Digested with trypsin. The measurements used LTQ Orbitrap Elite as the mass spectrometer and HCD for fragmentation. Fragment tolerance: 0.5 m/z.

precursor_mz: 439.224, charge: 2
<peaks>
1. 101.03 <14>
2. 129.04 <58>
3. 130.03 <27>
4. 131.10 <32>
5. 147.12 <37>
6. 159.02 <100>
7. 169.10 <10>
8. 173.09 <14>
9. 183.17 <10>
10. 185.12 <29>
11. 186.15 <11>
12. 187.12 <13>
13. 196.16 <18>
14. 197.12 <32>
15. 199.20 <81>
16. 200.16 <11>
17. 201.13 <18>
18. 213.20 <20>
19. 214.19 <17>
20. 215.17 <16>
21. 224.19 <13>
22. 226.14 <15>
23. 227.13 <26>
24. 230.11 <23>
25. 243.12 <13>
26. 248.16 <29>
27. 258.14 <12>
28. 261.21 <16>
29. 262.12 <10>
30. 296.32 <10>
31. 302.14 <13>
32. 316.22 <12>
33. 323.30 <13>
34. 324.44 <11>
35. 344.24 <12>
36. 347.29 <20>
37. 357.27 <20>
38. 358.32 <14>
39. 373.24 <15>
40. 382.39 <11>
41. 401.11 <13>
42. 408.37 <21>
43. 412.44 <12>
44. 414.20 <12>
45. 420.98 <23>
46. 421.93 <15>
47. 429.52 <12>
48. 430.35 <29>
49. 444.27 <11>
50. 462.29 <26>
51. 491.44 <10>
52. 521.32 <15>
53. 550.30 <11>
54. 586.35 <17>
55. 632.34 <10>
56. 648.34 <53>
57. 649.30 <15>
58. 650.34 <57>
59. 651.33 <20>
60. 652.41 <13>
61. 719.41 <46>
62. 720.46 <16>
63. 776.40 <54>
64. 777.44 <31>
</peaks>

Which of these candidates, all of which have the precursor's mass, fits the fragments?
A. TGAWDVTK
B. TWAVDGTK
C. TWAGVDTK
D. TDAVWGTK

The answer is TGAWDVTK, option A. b and y ions with a match: 10 for A, 3 for B, 4 for C and 4 for D.

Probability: 0.99
Fragment ions:
- 147.12: y1+ +K
- 248.16: y2+ +T
- 347.29: y3+ +V
- 462.29: y4+ +D
- 648.34: y5+ +W
- 719.41: y6+ +A
- 776.40: y7+ +G
- 230.11: b3+ +TGA
- 129.04: y1-H2O+
- 444.27: y4-H2O+
- 131.10: a2+
- 430.35: p-H2O++
- 649.30: y5+ 13C
- 720.46: y6+ 13C
- 777.44: y7+ 13C